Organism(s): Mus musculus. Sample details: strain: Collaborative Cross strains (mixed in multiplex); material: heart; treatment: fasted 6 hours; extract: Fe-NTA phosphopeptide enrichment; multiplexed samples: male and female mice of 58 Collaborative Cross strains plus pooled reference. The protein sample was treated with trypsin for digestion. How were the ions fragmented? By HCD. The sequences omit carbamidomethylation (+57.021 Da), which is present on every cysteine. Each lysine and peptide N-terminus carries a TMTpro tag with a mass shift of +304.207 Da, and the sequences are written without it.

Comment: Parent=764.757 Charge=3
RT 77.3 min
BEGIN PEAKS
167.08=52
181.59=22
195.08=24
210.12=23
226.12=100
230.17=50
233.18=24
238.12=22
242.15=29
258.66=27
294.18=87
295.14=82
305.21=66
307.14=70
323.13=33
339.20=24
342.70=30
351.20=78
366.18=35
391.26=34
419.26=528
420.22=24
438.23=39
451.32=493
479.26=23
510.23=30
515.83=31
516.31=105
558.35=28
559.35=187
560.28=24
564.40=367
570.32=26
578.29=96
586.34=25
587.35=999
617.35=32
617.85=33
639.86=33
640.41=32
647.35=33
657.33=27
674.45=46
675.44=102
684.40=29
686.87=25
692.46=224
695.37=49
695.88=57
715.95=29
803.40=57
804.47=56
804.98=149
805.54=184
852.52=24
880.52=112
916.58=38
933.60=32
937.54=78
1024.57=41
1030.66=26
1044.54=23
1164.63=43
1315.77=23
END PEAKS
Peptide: NPAPPVGSAS(+79.97)PQLQIK - 0.95
Theoretical neutral mass: 2291.2536 Da; Explained intensity: 76%; Bonds covered: 13 of 15; Species: Mus musculus; Observed mass: 2291.249 Da; Residues whose order the peaks leave open: P5-V6, A9-S10
Peak identities:
PQ internal 226.12
QL internal 242.15
PPV internal 294.18
cleaved tag 305.21
PQL internal 339.20
PPVG internal 351.20
a1 391.26
b1 419.26
PPVGS internal 438.23
y1 451.32
y6²⁺ 515.83
b2 516.31
a3 559.35
y2 564.40
b3-NH3 570.32
b3 587.35
y3-H2O 674.45
y3-NH3 675.44
b4 684.40
y3 692.46
y13-H3PO4²⁺ 804.47
y4 805.54
a6 852.52
b6 880.52
y5-NH3 916.58
y5 933.60
b7 937.54
b8 1024.57
y6 1030.66
b10-H3PO4 1164.63